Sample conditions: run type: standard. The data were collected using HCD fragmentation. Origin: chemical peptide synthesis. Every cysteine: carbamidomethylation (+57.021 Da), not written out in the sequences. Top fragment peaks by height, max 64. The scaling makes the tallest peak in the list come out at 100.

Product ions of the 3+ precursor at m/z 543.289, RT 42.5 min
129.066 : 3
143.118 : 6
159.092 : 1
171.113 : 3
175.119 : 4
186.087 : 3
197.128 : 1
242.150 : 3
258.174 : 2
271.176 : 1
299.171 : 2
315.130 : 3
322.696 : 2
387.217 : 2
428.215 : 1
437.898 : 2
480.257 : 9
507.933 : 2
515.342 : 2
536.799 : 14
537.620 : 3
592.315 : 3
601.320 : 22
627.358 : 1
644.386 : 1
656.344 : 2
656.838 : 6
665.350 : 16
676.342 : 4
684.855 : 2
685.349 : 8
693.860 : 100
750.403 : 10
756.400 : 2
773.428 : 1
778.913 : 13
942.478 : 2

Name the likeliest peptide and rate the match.
AGLGQELWEEARIR (99%)

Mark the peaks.
y1 = 175.119, y4 = 515.342, y4²⁺ = 258.174, y5 = 644.386, y5²⁺ = 322.696, y6 = 773.428, y6²⁺ = 387.217, y7²⁺ = 480.257, y8²⁺ = 536.799, y9²⁺ = 601.320, y10²⁺ = 665.350, y11²⁺ = 693.860, y12²⁺ = 750.403, y13²⁺ = 778.913, b2 = 129.066, b3 = 242.150, b4 = 299.171, y2-NH3 = 271.176, y5-NH3 = 627.358, y6-NH3 = 756.400, y7-NH3 = 942.478, y9-H2O²⁺ = 592.315, y10-H2O²⁺ = 656.344, y10-NH3²⁺ = 656.838, y11-H2O²⁺ = 684.855, y11-NH3²⁺ = 685.349, prec-NH3³⁺ = 537.620, internal GL-CO = 143.118, internal GL = 171.113, internal GQ = 186.087, internal GQE = 315.130, internal LGQE = 428.215, immonium W = 159.092

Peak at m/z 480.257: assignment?
What appears at m/z 480.257 is y7²⁺, namely the last 7 residues (WEEARIR), charge 2+.

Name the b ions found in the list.
b2, b3 and b4.

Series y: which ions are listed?
y1, y4, y5, y6, y7, y8, y9, y10, y11, y12 and y13.